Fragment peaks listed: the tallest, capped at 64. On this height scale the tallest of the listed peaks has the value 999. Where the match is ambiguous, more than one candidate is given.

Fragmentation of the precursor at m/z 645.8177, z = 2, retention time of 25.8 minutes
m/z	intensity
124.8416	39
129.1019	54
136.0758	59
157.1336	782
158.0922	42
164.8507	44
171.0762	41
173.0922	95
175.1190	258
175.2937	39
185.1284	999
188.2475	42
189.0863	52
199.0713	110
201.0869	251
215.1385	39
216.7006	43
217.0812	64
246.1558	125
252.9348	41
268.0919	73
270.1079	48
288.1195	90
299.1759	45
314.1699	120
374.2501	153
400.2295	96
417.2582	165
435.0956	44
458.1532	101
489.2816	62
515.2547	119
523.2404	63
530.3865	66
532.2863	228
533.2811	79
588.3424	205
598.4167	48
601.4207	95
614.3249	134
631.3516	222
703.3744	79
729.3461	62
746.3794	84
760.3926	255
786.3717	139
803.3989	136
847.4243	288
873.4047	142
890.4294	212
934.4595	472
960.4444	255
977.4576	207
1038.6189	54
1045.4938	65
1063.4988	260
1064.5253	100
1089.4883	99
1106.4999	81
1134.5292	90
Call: LAESSGDVDK[Carbamyl]AR
Match confidence: 0.90
Modifications: carbamylation on K10 | Elemental formula: C51H87N17O22 | Mass error: -0.2 ppm | Bond coverage: 10 of 11 | Species: Salpingoeca rosetta | Measured neutral mass: 1289.621 Da
Peak annotations:
124.8416	39	?
129.1019	54	?
136.0758	59	?
157.1336	782	a2
158.0922	42	y1-NH3
164.8507	44	?
171.0762	41	?
173.0922	95	internal AE-CO
175.1190	258	y1
175.2937	39	?
185.1284	999	b2
188.2475	42	?
189.0863	52	internal ES-CO
199.0713	110	internal ES-H2O
201.0869	251	internal AE
215.1385	39	?
216.7006	43	?
217.0812	64	internal ES
246.1558	125	y2
252.9348	41	?
268.0919	73	?
270.1079	48	internal AES-H2O
288.1195	90	internal AES
299.1759	45	?
314.1699	120	b3
374.2501	153	?
400.2295	96	y3-NH3
417.2582	165	y3
435.0956	44	?
458.1532	101	?
489.2816	62	?
515.2547	119	y4-NH3
523.2404	63	b10²⁺
530.3865	66	?
532.2863	228	y4
533.2811	79	?
588.3424	205	?
598.4167	48	?
601.4207	95	?
614.3249	134	y5-NH3
631.3516	222	y5
703.3744	79	?
729.3461	62	y6-NH3
746.3794	84	y6
760.3926	255	?
786.3717	139	y7-NH3
803.3989	136	y7
847.4243	288	?
873.4047	142	y8-NH3
890.4294	212	y8
934.4595	472	?
960.4444	255	y9-NH3
977.4576	207	y9
1038.6189	54	?
1045.4938	65	b10
1063.4988	260	?
1064.5253	100	?
1089.4883	99	y10-NH3
1106.4999	81	y10
1134.5292	90	?

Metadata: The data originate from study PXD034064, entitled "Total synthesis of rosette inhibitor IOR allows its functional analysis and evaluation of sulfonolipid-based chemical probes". Proteins were proteolysed with trypsin.